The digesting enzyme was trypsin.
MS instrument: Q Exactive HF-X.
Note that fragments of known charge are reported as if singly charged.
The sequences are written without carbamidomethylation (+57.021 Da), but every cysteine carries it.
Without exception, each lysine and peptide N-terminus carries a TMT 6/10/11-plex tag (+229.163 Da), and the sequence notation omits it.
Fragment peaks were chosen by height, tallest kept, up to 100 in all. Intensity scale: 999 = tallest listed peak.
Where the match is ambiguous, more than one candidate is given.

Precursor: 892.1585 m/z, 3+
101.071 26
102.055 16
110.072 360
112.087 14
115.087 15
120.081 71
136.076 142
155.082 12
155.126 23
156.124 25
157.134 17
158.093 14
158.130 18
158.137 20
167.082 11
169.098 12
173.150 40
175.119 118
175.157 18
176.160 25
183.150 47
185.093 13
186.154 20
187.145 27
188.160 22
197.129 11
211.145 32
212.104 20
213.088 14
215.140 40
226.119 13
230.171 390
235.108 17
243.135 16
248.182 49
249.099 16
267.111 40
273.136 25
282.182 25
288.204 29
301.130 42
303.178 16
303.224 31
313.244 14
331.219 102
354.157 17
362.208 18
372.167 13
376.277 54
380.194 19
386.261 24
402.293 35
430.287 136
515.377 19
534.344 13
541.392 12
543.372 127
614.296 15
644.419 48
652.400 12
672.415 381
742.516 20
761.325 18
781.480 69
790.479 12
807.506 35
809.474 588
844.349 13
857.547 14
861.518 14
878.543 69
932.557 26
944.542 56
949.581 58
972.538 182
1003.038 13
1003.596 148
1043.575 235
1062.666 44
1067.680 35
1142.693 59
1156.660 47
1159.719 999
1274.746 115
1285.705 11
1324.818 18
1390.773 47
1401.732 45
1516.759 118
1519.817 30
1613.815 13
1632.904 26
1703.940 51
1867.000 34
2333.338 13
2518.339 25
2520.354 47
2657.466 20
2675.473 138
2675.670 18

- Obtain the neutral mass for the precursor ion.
  From (m/z − 1.00728) × 3 we get 2673.454 Da.

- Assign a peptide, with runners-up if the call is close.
  TVLEHYALEDDPLAAFKQR
How sure: 99%
Not ruled out: none

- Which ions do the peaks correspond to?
  Imm-Q = 101.071 | Imm-E = 102.055 | Imm-H = 110.072 | Imm-R-NH3 = 112.087 | Imm-F = 120.081 | Imm-Y = 136.076 | y1-NH3 = 158.093 | y1 = 175.119 | int PL-CO = 183.150 | int DP-CO = 185.093 | int PL = 211.145 | int DP = 213.088 | int LE-CO = 215.140 | cleaved tag = 230.171 | int YA = 235.108 | int LE = 243.135 | int EH-H2O = 249.099 | int EH = 267.111 | int HY-CO = 273.136 | int PLA = 282.182 | int HY = 301.130 | y2 = 303.178 | a1 = 303.224 | b1 = 331.219 | int HYA = 372.167 | int LEH = 380.194 | a2 = 402.293 | b2 = 430.287 | a3 = 515.377 | b3 = 543.372 | a4 = 644.419 | b4 = 672.415 | a5 = 781.480 | y4-NH3 = 790.479 | y4 = 807.506 | b5 = 809.474 | int PLAAFK = 857.547 | y5-NH3 = 861.518 | y5 = 878.543 | y6-NH3 = 932.557 | a6 = 944.542 | y6 = 949.581 | b6 = 972.538 | b7 = 1043.575 | y7 = 1062.666 | y8-NH3 = 1142.693 | b8 = 1156.660 | y8 = 1159.719 | y9 = 1274.746 | b9 = 1285.705

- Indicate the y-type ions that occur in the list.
  y1, y2, y4, y5, y6, y7, y8 and y9.